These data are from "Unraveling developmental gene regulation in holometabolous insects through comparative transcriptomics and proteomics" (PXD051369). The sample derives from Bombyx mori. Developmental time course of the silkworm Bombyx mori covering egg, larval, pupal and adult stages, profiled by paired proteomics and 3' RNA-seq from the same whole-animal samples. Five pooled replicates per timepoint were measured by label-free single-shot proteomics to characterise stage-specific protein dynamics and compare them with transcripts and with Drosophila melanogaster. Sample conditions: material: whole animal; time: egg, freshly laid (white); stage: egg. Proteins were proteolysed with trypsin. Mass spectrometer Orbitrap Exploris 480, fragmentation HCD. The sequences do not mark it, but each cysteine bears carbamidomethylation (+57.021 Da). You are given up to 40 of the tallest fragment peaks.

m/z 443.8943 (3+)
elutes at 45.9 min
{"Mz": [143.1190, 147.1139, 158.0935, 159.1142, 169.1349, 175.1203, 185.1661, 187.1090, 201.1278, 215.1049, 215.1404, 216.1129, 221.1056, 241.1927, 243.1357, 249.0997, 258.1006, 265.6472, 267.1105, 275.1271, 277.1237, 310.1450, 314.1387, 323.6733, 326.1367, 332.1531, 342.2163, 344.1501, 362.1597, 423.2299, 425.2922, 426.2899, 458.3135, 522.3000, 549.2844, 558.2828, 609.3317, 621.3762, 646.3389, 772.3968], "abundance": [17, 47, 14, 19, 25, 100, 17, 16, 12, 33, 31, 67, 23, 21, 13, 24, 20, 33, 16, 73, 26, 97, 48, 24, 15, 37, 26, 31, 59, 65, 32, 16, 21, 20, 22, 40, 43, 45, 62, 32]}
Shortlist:
1) HHSPVYSVIM(+31.99)K [probable, 90%]
Modified residues: dioxidation on M10 | Precursor mass error: +4.8 ppm | Intensity explained: 38% | Cleavages seen: 8 of 10 | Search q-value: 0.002 | Organism: Bombyx mori | Measured neutral mass: 1328.661 Da | Order not fixed by the main ion series: P4-V5
Peak annotations: y1 at 147.1139, b4-18^2 at 221.1056, b2 at 275.1271, y2 at 310.1450, b3-18 at 344.1501, b3 at 362.1597, y3 at 423.2299, y4 at 522.3000, b5 at 558.2828, y5 at 609.3317, y6 at 772.3968